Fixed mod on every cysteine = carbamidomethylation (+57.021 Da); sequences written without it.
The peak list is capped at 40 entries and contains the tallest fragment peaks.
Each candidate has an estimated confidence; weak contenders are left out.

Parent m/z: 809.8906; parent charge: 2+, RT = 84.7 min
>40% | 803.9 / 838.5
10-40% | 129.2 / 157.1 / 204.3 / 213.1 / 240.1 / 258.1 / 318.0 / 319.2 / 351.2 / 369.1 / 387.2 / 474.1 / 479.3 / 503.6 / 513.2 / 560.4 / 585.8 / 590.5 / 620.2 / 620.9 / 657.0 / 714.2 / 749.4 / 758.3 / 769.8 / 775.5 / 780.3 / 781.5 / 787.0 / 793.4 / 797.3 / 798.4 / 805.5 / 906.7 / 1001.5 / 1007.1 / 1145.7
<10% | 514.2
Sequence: (carb)-ITESGSYPYVQFGK
P(correct): 0.85
Other contenders: none of these, 0.15
Modifications: carbamylation on the N-terminus | Elemental formula: C74H107N17O24 | Precursor mass error: -0.5 ppm | Share of listed intensity explained: 33% | Neutral mass: 1617.767 Da
Peaks accounted for: {"a1+ or y1-H2O+": 129.2, "b1+": 157.1, "y2+": 204.3, "b2-H2O+": 240.1, "b2+": 258.1, "y3+": 351.2, "b3+": 387.2, "b4+": 474.1, "y4+": 479.3, "b5-H2O+": 513.2, "y5-H2O+": 560.4, "y7+": 838.5, "y8+": 1001.5, "y10+": 1145.7}

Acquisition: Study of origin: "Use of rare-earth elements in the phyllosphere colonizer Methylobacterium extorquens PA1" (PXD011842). Species of origin: Methylorubrum extorquens PA1. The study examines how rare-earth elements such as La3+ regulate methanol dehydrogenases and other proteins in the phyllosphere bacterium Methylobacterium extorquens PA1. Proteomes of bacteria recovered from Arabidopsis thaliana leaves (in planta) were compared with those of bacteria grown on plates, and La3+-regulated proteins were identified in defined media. Experimental condition: strain: PA1; material: bacterial cells; setting: in planta (Arabidopsis thaliana phyllosphere). Protease for the digest: trypsin. MS instrument: Orbitrap Fusion | fragmentation: HCD. Fragment tolerance: 0.5 m/z.